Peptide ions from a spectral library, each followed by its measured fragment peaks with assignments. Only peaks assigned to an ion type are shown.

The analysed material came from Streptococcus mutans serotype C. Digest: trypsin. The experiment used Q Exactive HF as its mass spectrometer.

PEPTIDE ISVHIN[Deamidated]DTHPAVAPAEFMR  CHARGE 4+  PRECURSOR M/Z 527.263
175.119	88	y1
201.123	19	b2
240.133	26	int APA
306.158	35	y2
453.227	90	y3
509.753	27	b9++
582.268	100	y4
593.797	74	b11++
643.332	31	b12++
653.305	68	y5
678.849	64	b13++
750.351	29	y6
1018.491	66	b9
ID confidence: 85%